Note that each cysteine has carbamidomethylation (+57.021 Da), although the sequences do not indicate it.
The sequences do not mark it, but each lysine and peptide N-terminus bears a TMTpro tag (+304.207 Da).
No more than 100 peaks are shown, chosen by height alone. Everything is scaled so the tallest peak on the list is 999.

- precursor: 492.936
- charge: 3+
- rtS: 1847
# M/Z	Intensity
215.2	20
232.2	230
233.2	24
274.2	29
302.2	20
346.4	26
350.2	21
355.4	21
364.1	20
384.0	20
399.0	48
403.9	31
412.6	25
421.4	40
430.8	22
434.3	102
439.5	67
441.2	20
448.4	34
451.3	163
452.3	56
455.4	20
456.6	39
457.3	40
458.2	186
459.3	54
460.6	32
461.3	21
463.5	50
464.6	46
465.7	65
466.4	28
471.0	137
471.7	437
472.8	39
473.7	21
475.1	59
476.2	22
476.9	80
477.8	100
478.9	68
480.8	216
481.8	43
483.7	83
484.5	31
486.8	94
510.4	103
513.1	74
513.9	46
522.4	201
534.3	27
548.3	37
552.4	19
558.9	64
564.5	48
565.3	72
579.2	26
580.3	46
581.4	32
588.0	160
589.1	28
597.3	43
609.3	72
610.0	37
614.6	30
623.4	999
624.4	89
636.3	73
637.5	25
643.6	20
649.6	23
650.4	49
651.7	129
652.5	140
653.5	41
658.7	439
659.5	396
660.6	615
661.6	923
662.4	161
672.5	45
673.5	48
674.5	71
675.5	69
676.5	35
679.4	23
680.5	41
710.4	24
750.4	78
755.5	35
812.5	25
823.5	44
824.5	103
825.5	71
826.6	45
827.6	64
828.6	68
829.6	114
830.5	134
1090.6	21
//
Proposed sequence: EMANLRPEGR (firm)
Chemical formula: C55[13C]7H106N18[15N]2O19S | Bonds covered: 7 of 9 | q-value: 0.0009 | Organism: Homo sapiens
Fragment matches: 232.2 = y2 | 434.3 = b1 | 458.2 = y4 | 459.3 = y4+i | 510.4 = b6^2 | 522.4 = y9^2 | 565.3 = b2 | 623.4 = b8^2 | 636.3 = b3 | 637.5 = b3+i | 651.7 = b9^2 | 750.4 = b4 | 824.5 = y7-NH3 | 825.5 = y7-NH3+i

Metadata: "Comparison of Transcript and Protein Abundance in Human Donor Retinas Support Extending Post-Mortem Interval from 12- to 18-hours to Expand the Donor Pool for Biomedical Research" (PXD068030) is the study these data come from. Origin (species): Homo sapiens. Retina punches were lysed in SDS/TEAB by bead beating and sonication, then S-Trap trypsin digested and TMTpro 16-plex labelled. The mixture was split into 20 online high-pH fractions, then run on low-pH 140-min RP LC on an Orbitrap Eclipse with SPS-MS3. Recorded for this sample: material: retina (macular punch inferior to fovea); mixed in multiplex: post-mortem interval 12 h and 18 h, 7 donors; fraction: high pH fraction 21% acetonitrile. Proteins were subjected to digestion with trypsin. Tandem mass spectra were obtained on Orbitrap Eclipse by means of CID fragmentation. The fragment scans are low resolution (about ±0.5 m/z).